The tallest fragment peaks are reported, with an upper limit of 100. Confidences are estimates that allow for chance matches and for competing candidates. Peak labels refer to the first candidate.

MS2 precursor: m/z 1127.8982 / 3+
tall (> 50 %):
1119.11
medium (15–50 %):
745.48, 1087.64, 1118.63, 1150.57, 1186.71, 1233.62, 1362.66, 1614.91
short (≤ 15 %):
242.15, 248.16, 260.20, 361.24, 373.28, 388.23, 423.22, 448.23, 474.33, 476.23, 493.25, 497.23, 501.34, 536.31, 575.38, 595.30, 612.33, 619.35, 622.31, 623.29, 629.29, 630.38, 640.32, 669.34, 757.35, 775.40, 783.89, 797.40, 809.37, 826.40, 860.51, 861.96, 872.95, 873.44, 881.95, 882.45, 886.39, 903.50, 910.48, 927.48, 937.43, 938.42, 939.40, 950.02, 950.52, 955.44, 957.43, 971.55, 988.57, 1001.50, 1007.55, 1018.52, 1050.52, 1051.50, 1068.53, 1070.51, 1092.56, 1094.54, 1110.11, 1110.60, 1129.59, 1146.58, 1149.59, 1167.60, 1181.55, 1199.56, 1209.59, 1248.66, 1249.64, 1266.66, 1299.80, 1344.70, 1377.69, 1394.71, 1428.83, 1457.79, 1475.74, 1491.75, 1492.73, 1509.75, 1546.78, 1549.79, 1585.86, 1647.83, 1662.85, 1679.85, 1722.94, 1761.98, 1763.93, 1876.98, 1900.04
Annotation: 260.20 y(2), 373.28 y(3), 501.34 y(4), 630.38 y(5), 903.50 y(7), 1018.52 y(8), 1146.58 y(9), 1233.62 y(10), 1362.66 y(11), 1475.74 y(12), 1546.78 y(13), 1647.83 y(14), 1248.66 y(22)++, 629.29 b(6), 757.35 b(7), 886.39 b(8), 957.43 b(9), 1070.51 b(10), 1199.56 b(11), 1001.50 y(8)-NH3, 1181.55 b(11)-H2O
Matches:
- DQGSQLQEALEPDPLLTALESQDC(pam)VEQLLK	high
Theoretical neutral mass: 3380.6657 Da | Precursor error: +2.1 ppm | Cleavages seen: 18 of 29 | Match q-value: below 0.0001 | Source protein: Serine/threonine-protein phosphatase 6 regulatory subunit 2 (PPP6R2, O75170) | Precursor neutral mass: 3380.673 Da

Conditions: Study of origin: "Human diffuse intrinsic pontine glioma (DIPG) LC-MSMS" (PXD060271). Biological source: Homo sapiens. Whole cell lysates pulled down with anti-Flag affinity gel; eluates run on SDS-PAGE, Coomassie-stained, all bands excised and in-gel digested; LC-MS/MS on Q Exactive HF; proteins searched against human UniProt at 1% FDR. The enzyme used for digestion was trypsin. Acquired on Q Exactive HF with HCD.